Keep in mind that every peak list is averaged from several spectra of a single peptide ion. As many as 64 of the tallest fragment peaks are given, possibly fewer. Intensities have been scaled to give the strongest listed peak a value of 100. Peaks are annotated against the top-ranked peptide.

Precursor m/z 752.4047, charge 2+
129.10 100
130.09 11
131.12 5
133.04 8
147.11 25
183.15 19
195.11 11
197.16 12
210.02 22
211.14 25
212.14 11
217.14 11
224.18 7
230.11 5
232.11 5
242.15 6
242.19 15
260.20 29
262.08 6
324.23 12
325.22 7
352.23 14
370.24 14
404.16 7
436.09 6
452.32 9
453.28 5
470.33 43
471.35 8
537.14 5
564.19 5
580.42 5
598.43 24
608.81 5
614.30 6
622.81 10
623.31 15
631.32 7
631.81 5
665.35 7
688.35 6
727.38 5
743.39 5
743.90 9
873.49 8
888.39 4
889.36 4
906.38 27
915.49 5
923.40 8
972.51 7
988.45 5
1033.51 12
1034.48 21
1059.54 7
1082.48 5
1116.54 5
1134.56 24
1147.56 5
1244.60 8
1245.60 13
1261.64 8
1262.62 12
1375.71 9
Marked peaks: 129.10 (y1-H2O+) | 130.09 (y1-NH3+) | 133.04 (immonium C(cam)) | 147.11 (y1+) | 183.15 (internal PL-CO) | 211.14 (internal PL) | 224.18 (b2-H2O+) | 230.11 (internal QT) | 242.15 (internal LQ) | 242.19 (b2+) | 260.20 (y2+) | 262.08 (internal TC[+57.0215]) | 324.23 (internal PLL) | 352.23 (b3-H2O+) | 370.24 (b3+) | 404.16 (internal C[+57.0215]DK) | 436.09 (internal C[+57.0215]C[+57.0215]D) | 452.32 (y4-H2O+) | 470.33 (y4+) | 537.14 (internal TC[+57.0215]C[+57.0215]D) | 564.19 (internal C[+57.0215]C[+57.0215]DK) | 598.43 (y5+) | 614.30 (b5-NH3+) | 622.81 (b10++) | 623.31 (y10-NH3++) | 631.32 (b5+) | 631.81 (y10++) | 688.35 (y11++) | 743.39 (p-H2O++) | 743.90 (p-NH3++) | 873.49 (y7+) | 889.36 (b7-NH3+) | 906.38 (b7+) | 1033.51 (y8+) | 1034.48 (b8+) | 1116.54 (y9-H2O+) | 1134.56 (y9+) | 1244.60 (b10+) | 1245.60 (y10-NH3+) | 1262.62 (y10+) | 1375.71 (y11+)
Candidate: KLQTC[+57.0215]C[+57.0215]DKPLLK (almost certain, 99%)
PTMs: carbamidomethylation on C5 and carbamidomethylation on C6
Calculated monoisotopic mass: 1502.7949 Da
Bond coverage: 9 of 11

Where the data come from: The biological source of the sample is Mus musculus. The fragmentation method was HCD.